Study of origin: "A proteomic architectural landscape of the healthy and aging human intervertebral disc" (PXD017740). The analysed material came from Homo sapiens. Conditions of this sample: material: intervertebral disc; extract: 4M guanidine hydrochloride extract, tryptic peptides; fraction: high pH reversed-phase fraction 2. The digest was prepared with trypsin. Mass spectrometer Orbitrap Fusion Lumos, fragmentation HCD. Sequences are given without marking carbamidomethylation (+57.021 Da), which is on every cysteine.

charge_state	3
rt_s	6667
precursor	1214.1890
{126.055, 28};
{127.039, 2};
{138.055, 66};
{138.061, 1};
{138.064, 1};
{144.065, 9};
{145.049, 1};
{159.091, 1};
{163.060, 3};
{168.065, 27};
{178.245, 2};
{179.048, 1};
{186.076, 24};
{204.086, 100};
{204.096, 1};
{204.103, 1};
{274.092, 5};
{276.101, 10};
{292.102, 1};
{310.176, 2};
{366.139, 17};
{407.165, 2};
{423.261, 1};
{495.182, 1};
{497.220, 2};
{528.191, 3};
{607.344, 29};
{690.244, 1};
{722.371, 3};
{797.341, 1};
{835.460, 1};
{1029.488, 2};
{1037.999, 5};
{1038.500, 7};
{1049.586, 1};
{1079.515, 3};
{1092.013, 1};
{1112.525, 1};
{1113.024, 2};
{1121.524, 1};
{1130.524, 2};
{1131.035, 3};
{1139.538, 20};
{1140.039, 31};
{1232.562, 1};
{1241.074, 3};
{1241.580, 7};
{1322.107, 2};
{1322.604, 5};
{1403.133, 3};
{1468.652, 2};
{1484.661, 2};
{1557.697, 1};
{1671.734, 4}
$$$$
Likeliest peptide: YFWYHNDTLLDPSLYK, glycosylated (about 1566 Da of glycan, composition uncertain), probable, 90%
Ions assigned: 138.06 (oxonium HexNAc fragment), 144.07 (oxonium HexNAc fragment), 159.09 (imm W), 168.07 (oxonium HexNAc-2H2O), 186.08 (oxonium HexNAc-H2O), 204.09 (oxonium HexNAc), 310.18 (y2), 366.14 (oxonium HexHexNAc), 423.26 (y3), 497.22 (b3), 528.19 (oxonium Hex2HexNAc), 607.34 (y5), 722.37 (y6), 797.34 (b5), 835.46 (y7), 1038.00 (Y0^2), 1038.50 (Y0^2+i), 1049.59 (y9), 1139.54 (Y1^2), 1140.04 (Y1^2+i), 1241.07 (Y2^2), 1241.58 (Y2^2+i), 1322.11 (Y3^2), 1322.60 (Y3^2+i), 1403.13 (Y4^2), 1468.65 (b11)